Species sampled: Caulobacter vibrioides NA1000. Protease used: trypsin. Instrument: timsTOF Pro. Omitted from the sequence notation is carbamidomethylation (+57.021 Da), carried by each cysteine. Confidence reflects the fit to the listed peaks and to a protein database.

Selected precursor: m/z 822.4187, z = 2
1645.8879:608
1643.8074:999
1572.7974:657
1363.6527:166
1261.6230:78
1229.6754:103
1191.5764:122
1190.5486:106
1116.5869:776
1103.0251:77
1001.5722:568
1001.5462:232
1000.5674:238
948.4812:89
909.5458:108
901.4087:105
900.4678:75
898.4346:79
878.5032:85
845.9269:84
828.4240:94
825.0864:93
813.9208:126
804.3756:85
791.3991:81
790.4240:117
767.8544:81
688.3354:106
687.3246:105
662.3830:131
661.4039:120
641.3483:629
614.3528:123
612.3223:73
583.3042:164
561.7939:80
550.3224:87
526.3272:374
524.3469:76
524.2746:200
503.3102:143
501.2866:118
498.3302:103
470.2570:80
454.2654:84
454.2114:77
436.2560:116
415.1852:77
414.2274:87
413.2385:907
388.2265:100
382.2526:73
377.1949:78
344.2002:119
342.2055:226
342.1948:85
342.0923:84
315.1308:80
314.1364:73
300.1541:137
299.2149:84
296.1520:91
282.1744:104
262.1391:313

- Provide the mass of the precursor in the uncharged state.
  (m/z − 1.00728) × 2 = 1642.823 Da.

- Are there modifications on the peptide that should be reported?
  No reportable modification.

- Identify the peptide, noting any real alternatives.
  APITAENFLYYVDK
How sure: 99%

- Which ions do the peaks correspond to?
  262.1391	y2
436.2560	b5-H2O
454.2654	b5
524.2746	y4
583.3042	b6
687.3246	y5
813.9208	prec-NH3²⁺
1261.6230	y10
1572.7974	y13
Looks chimeric with: IDIALDPLEGTTLAAK, 2+, precursor 820.96. Ions: b4 413.2385, b6 641.3483, y8 790.4240, y10 1000.5674